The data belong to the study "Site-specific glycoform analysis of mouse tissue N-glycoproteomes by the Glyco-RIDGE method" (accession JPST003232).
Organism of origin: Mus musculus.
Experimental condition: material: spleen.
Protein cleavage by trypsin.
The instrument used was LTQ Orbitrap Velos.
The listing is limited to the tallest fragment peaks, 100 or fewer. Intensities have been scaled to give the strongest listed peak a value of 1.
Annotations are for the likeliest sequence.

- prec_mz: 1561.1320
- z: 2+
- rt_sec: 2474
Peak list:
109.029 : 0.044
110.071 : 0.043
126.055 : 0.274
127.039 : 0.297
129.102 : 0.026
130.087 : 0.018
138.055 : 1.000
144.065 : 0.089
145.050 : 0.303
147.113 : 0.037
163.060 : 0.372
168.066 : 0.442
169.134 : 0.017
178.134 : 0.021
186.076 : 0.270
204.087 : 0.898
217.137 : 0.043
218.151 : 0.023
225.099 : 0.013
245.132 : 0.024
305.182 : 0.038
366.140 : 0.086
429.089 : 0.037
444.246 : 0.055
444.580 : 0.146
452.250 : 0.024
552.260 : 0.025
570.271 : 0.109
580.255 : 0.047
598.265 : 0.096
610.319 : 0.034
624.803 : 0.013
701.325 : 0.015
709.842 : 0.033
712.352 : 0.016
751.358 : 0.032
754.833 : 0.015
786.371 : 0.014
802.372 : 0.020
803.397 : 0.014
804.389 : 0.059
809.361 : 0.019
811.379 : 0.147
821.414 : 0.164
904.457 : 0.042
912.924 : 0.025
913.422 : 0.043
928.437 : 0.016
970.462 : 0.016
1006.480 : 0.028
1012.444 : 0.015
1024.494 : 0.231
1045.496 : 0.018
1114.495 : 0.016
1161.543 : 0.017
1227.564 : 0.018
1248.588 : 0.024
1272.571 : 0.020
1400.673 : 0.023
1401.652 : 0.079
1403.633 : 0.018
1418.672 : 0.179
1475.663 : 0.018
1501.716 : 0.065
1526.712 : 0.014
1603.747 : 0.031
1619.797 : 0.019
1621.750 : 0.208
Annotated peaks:
y1+: 147.11
y2+: 218.15
y3+: 305.18
y4+: 452.25
y6+: 610.32
y8+: 821.41
y10+: 1045.50
b2+: 245.13
b5+: 598.27
b7+: 809.36
b10+: 1114.50
b12+: 1272.57
y1-H2O+: 129.10
y1-NH3+: 130.09
y8-H2O+: 803.40
y8-NH3+: 804.39
b5-H2O+: 580.26
a2+: 217.14
a5+: 570.27
HexNAc fragment oxonium: 138.06
HexNAc fragment oxonium: 144.07
HexNAc-2H2O oxonium: 168.07
HexNAc-H2O oxonium: 186.08
HexNAc oxonium: 204.09
HexHexNAc oxonium: 366.14
Y0++: 709.84
Y1++: 811.38
Y2++: 912.92
Y0+: 1418.67
Y1+: 1621.75
internal SH: 225.10
imm H: 110.07
Y2++ 13C: 913.42
Putative peptide: IMESHPN[+1702.5813]GTFSAK (90%)
Chemical formula: C125H201N19O70S
Calculated mass: 3120.2473 Da
Share of listed intensity explained: 64%
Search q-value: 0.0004
Protein: Immunoglobulin heavy constant mu (Ighm, P01872)
Position in protein: 274-286
Neutral mass: 3120.249 Da